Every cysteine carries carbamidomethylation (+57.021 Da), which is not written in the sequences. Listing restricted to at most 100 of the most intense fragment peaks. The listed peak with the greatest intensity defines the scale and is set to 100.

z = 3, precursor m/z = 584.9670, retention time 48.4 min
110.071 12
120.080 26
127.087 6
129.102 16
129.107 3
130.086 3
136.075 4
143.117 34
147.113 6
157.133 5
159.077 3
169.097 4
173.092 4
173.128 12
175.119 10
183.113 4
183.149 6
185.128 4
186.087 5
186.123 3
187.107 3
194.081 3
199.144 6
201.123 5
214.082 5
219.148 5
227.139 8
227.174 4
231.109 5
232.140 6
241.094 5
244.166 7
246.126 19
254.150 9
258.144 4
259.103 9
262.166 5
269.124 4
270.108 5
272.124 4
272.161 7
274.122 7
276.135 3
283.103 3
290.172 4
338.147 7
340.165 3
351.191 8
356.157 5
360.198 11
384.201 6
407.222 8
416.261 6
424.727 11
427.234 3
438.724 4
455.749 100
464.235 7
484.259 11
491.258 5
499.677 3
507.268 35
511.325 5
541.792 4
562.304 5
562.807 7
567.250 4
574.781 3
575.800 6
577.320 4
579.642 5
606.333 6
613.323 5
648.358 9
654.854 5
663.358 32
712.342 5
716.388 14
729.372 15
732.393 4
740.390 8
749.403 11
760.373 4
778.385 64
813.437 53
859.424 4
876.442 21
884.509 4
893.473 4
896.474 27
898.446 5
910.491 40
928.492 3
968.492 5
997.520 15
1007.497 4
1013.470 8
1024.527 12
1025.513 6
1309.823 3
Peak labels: none made
Interpretation: unknown

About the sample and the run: Derived from Homo sapiens. Recorded for this sample: material: immunoprecipitated FOXK2 protein; extract: FOXK2 immunoprecipitation, S-Trap digest. The protease used was trypsin. Instrument: Orbitrap Fusion Lumos, HCD.